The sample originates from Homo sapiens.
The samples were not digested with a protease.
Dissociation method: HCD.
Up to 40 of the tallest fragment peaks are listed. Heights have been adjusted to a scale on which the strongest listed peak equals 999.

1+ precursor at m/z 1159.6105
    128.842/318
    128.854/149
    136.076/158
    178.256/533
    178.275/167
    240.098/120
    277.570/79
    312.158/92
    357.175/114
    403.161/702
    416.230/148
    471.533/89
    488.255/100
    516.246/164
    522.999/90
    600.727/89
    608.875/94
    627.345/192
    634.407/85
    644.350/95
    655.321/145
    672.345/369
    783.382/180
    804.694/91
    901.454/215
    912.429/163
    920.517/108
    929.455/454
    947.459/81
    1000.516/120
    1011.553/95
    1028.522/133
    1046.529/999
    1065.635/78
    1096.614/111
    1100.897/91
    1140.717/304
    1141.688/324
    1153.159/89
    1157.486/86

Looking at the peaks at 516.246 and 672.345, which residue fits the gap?
The separation is 156.099, consistent with arginine (R) at residue mass 156.101.

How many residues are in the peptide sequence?
Residue count: 9.

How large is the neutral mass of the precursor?
1158.603 Da, from (m/z − 1.00728) × 1.

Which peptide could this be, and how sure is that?
- [Gln->pyro-Glu]-QQYLRQEVL: 0.99

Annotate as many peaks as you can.
136.076: immonium Y
240.098: b2
357.175: int(QEV)
403.161: b3
488.255: a4
516.246: b4
627.345: y5-NH3
644.350: a5
655.321: b5-NH3
672.345: b5
783.382: b6-NH3
901.454: a7
912.429: b7-NH3
920.517: y7
929.455: b7
1000.516: a8
1028.522: b8

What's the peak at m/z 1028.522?
At m/z 1028.522 the ion is b8, which denotes the first 8 residues (QQYLRQEV), charge 1+.